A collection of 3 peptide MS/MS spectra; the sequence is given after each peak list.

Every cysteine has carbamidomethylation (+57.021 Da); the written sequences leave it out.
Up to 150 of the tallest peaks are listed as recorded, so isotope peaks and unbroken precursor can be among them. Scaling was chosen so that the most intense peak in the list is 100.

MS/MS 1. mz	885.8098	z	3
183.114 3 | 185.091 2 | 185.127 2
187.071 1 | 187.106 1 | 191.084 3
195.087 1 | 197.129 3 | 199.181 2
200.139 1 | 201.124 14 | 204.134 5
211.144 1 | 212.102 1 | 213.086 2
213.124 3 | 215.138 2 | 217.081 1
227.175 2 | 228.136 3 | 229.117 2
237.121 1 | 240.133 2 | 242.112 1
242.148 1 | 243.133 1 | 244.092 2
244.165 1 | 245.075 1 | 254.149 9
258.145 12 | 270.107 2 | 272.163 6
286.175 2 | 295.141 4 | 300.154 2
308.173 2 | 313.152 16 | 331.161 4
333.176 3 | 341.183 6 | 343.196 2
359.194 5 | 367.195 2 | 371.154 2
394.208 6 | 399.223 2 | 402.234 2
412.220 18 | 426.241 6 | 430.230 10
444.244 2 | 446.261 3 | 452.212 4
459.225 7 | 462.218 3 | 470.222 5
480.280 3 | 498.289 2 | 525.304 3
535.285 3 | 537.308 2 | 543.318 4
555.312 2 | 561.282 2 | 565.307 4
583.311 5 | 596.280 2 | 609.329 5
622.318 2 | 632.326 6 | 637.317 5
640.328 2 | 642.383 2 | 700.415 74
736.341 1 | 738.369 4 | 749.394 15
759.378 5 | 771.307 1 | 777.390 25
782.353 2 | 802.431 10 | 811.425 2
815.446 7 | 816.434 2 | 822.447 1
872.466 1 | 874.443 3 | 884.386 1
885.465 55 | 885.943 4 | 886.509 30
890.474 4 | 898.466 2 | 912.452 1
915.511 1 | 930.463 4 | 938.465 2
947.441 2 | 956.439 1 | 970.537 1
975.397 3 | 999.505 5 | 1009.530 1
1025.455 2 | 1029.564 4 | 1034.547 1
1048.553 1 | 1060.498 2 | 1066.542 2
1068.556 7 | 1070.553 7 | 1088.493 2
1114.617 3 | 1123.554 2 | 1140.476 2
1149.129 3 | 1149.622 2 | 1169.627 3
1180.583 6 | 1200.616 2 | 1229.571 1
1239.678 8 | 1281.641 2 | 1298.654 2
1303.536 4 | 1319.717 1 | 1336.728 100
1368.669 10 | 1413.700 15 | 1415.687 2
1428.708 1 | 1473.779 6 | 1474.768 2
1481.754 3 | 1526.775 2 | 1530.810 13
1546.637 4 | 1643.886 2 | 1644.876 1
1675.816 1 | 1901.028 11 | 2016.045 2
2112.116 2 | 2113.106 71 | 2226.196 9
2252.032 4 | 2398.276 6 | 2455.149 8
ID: SAVTALPDGTVIGHPPLVDDPALFPR
Confidence: 99%
Taxon: Streptomyces rimosus
Explained peaks:
mz,ion
700.415,y6
815.446,y7
930.463,y8
1239.678,y11
1336.728,y12
1473.779,y13
1530.810,y14
1643.886,y15
822.447,y15^2
1901.028,y18
2016.045,y19
2113.106,y20
2226.196,y21
1149.129,y22^2
2398.276,y23
258.145,b3
359.194,b4
430.230,b5
543.318,b6
399.223,y7-H2O^2
912.452,y8-H2O
1048.553,y20-NH3^2
240.133,b3-H2O
341.183,b4-H2O
412.220,b5-H2O
525.304,b6-H2O
402.234,a5
183.114,int. VT-H2O
185.091,int. PD-CO
185.127,int. AL
195.087,int. GH
201.124,int. VT
211.144,int. LP
213.086,int. PD
254.149,int. AVT-H2O
270.107,int. PDG
272.163,int. AVT
286.175,int. TAL
308.173,int. IGH
343.196,int. AVTA
371.154,int. PDGT
470.222,int. PDGTV
583.311,int. PDGTVI
637.317,int. PPLVDD
1149.622,y22^2 isotope
1644.876,y15 isotope

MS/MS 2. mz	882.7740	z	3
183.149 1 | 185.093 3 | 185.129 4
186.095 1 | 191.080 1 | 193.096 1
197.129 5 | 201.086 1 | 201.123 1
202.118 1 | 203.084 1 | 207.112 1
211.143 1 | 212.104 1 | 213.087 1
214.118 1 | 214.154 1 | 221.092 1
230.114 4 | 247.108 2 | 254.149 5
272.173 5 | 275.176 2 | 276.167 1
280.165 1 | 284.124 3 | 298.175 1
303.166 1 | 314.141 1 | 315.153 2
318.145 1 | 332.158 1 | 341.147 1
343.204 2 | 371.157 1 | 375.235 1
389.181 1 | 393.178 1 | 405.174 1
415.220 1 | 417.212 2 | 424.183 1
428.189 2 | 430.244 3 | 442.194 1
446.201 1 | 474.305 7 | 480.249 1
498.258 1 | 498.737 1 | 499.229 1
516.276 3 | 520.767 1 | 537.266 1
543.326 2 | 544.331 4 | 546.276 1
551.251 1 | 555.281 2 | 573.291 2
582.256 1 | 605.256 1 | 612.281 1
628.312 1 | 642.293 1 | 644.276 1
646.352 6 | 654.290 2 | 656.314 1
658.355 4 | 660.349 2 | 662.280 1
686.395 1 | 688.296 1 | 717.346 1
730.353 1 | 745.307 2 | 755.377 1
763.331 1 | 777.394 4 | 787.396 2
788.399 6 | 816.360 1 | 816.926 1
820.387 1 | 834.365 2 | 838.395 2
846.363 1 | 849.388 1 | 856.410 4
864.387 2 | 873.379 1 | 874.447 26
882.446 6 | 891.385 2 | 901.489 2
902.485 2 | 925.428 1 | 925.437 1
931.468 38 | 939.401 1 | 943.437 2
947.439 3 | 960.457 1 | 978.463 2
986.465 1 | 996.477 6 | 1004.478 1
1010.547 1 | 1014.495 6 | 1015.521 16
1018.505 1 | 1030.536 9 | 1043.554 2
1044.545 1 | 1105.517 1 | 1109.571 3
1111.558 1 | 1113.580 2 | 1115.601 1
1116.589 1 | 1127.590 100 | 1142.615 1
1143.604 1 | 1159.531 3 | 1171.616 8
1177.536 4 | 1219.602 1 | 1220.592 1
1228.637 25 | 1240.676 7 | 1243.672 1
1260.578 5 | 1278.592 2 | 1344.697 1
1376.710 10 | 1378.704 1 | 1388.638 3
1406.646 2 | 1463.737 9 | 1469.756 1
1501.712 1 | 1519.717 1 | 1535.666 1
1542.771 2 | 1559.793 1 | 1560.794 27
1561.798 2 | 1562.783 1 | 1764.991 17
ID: LAETTGPGESAYTQLPVGPMGDVVTR
Confidence: 99%
Taxon: Streptomyces rimosus
Explained peaks:
mz,ion
276.167,y2
375.235,y3
474.305,y4
646.352,y6
777.394,y7
874.447,y8
931.468,y9
1030.536,y10
1127.590,y11
1240.676,y12
816.926,y15^2
185.129,b2
415.220,b4
573.291,b6
856.410,b9
943.437,b10
1177.536,b12
1278.592,b13
1406.646,b14
1519.717,b15
1109.571,y11-H2O
498.258,b5-H2O
555.281,b6-H2O
838.395,b9-H2O
925.428,b10-H2O
1159.531,b12-H2O
1260.578,b13-H2O
1388.638,b14-H2O
1501.712,b15-H2O
183.149,int. LP-CO
197.129,int. PV
201.086,int. AE
201.123,int. VT
202.118,int. TQ-CO
211.143,int. LP
212.104,int. GPG
230.114,int. TQ
254.149,int. PVG
284.124,int. PGE
341.147,int. GPGE
371.157,int. PGES
393.178,int. YTQ
442.194,int. PGESA
605.256,int. PGESAY

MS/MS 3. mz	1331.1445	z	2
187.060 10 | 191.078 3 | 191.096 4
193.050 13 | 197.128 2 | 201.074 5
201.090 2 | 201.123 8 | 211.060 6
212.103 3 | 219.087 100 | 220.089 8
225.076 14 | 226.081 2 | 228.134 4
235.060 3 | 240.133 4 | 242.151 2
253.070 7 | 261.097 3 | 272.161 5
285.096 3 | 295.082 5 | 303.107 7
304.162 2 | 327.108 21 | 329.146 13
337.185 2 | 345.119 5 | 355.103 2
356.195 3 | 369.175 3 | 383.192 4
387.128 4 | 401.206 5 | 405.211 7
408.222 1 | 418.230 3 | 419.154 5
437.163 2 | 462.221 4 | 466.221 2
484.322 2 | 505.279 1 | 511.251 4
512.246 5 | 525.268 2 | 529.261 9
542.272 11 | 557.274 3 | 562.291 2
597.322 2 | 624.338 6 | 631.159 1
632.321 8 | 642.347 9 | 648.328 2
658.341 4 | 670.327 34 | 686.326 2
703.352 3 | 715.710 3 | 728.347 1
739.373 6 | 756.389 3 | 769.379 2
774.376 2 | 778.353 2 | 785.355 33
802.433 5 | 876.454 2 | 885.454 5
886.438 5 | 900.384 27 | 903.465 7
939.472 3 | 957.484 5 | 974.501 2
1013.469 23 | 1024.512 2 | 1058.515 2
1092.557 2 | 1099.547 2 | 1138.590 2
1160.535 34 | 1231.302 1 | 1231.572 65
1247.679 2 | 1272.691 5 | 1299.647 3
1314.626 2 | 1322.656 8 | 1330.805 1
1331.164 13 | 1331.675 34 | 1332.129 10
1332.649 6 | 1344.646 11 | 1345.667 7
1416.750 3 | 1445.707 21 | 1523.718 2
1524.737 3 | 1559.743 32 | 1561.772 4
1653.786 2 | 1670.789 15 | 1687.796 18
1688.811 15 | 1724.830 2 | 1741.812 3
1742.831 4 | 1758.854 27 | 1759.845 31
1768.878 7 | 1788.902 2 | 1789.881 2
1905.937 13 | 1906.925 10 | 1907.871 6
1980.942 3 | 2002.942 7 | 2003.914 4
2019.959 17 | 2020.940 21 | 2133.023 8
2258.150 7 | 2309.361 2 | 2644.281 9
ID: TVAEQLNFAQNTIAFIDDQHTER
Confidence: 99%
Taxon: Streptomyces rimosus
Explained peaks:
mz,ion
304.162,y2
405.211,y3
542.272,y4
670.327,y5
785.355,y6
900.384,y7
1013.469,y8
1160.535,y9
1231.572,y10
1344.646,y11
1445.707,y12
1559.743,y13
1687.796,y14
1758.854,y15
1905.937,y16
2019.959,y17
2133.023,y18
201.123,b2
272.161,b3
401.206,b4
529.261,b5
642.347,b6
756.389,b7
903.465,b8
974.501,b9
1670.789,y14-NH3
1741.812,y15-NH3
2002.942,y17-NH3
1058.515,y18-NH3^2
383.192,b4-H2O
511.251,b5-H2O
624.338,b6-H2O
739.373,b7-NH3
885.454,b8-H2O
886.438,b8-NH3
1299.647,b12-H2O
228.134,int. LN
242.151,int. QL
329.146,int. AEQ
356.195,int. QLN
1688.811,y14 isotope
1759.845,y15 isotope
1906.925,y16 isotope

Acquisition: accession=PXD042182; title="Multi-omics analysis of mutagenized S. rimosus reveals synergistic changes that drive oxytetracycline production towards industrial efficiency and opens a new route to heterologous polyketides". The origin of the sample is Streptomyces rimosus subsp. rimosus. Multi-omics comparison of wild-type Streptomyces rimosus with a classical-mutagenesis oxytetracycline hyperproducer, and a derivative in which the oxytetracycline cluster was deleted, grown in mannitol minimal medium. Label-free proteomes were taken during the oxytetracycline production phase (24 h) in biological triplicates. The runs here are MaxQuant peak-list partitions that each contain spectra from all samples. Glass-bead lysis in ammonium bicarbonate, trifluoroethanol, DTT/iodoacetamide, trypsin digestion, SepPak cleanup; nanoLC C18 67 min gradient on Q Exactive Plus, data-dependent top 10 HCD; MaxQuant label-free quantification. Conditions of this sample: material: cells. The proteins underwent trypsin digestion. Peaks come from MaxQuant's processed lists, in which most multiply charged fragments are given as 1+.